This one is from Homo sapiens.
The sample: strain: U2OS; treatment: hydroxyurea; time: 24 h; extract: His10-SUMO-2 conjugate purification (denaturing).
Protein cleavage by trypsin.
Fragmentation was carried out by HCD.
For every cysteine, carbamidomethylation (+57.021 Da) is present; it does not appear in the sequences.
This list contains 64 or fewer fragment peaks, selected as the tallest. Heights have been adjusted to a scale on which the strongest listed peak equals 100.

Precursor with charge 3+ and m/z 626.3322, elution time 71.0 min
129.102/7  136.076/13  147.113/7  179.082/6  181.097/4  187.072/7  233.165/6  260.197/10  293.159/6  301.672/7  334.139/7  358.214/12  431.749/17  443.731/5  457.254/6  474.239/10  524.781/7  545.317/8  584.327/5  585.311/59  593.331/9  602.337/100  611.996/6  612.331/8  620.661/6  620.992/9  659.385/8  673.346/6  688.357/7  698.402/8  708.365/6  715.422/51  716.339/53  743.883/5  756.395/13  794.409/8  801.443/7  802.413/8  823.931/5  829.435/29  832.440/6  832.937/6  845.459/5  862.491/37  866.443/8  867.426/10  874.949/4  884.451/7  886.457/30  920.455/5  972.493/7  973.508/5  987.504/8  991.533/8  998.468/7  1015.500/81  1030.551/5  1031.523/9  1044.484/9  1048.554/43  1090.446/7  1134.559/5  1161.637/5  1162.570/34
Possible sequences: {"(+43.01)-GLSRQMIGEFLGNRQK": "very strong"}
Formula: C79H133N27O24S
Theoretical neutral mass: 1875.9737 Da
Precursor mass error: +0.5 ppm
Explained intensity: 72%
Order taken from the database: G1-L2, S3-R4, N13-Q15
Peak annotations:
129.102/7[y1-H2O]  136.076/13[none]  147.113/7[y1]  179.082/6[none]  181.097/4[none]  187.072/7[internal GE]  233.165/6[none]  260.197/10[none]  293.159/6[b5(2+)]  301.672/7[y5(2+)]  334.139/7[internal GEF]  358.214/12[y6(2+)]  431.749/17[y7(2+)]  443.731/5[b8(2+)]  457.254/6[b4]  474.239/10[none]  524.781/7[y9(2+)]  545.317/8[y4]  584.327/5[none]  585.311/59[b5]  593.331/9[none]  602.337/100[y5]  611.996/6[none]  612.331/8[none]  620.661/6[prec-NH3(3+)]  620.992/9[prec-NH3(3+) M+1]  659.385/8[none]  673.346/6[none]  688.357/7[none]  698.402/8[y6-NH3]  708.365/6[none]  715.422/51[y6]  716.339/53[none]  743.883/5[none]  756.395/13[none]  794.409/8[none]  801.443/7[a7]  802.413/8[none]  823.931/5[y14-NH3(2+)]  829.435/29[b7]  832.440/6[y14(2+)]  832.937/6[y14(2+) M+1]  845.459/5[y7-NH3]  862.491/37[y7]  866.443/8[none]  867.426/10[none]  874.949/4[none]  884.451/7[none]  886.457/30[b8]  920.455/5[none]  972.493/7[none]  973.508/5[none]  987.504/8[a9]  991.533/8[y8]  998.468/7[b9-NH3]  1015.500/81[b9]  1030.551/5[y9-H2O]  1031.523/9[y9-NH3]  1044.484/9[none]  1048.554/43[y9]  1090.446/7[none]  1134.559/5[none]  1161.637/5[y10]  1162.570/34[b10]